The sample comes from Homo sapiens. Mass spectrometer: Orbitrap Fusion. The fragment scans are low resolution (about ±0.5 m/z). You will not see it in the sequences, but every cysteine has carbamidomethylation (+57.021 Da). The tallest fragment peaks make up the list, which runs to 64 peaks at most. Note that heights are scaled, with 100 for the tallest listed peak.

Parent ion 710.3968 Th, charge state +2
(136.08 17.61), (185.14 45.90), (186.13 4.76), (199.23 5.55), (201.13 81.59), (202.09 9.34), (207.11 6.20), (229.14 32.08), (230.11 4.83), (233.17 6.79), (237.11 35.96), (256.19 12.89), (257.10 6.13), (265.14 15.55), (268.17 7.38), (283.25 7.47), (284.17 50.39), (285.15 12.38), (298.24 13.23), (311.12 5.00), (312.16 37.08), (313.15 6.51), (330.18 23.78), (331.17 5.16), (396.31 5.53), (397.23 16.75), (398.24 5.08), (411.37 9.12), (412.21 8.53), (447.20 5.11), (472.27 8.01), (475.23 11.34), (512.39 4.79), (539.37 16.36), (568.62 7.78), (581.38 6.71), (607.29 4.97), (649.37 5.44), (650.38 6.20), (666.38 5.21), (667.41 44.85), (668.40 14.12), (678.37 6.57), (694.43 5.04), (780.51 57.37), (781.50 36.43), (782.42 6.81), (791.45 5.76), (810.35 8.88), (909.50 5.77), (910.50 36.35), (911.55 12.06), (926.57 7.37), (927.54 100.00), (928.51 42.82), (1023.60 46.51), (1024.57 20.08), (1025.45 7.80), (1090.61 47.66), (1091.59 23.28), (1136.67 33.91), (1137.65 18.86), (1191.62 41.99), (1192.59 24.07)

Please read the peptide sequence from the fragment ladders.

Precursor record: m/z 710.3968 | charge 2+ | neutral mass 1418.779 Da.

y series read C-terminus first; origin at water plus a proton (19.018):
y? 185.14: +166.12 = a gap of unknown composition
y? 298.24: +113.10 = L/I
y? 411.37: +113.13 = L/I
y? 539.37: +128.00 = K/Q
y? 667.41: +128.04 = K/Q
y? 780.51: +113.10 = L/I
y? 927.54: +147.03 = F
y? 1090.61: +163.07 = Y
y? 1191.62: +101.01 = T
Step from the last y ion to MH+: 228.17 = a gap that fits D + L/I, or E + V, or M + P, or N + N (order open)

b fragments, read from the N-terminus, starting with one proton (1.007):
b2 229.14: +228.13 = a gap that fits D + L/I, or E + V, or M + P, or N + N (order open)
b3 330.18: +101.04 = T

Together the steps give [228.13]TYFL(K/Q)(K/Q)LL[166.12], with each open stretch written as its mass. L = Leu or Ile.

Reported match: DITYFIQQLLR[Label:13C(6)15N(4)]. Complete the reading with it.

The gap of 228.13 is DI, calculated 228.111.
The gap of 166.12 is R[Label:13C(6)15N(4)], calculated 166.109.
Total: 1418.780 Da calculated, 1418.779 Da from the precursor.

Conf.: 0.99
Assigned peaks: 136.08 (imm. Y); 185.14 (y1); 201.13 (a2); 229.14 (b2); 298.24 (y2); 312.16 (b3-H2O); 330.18 (b3); 411.37 (y3); 475.23 (b4-H2O); 539.37 (y4); 649.37 (y5-H2O); 650.38 (y5-NH3); 667.41 (y5); 668.40 (y5 iso1); 780.51 (y6); 781.50 (y6 iso1); 909.50 (y7-H2O); 910.50 (y7-NH3); 911.55 (y7-NH3 iso1); 927.54 (y7); 928.51 (y7 iso1); 1090.61 (y8); 1091.59 (y8 iso1); 1191.62 (y9); 1192.59 (y9 iso1)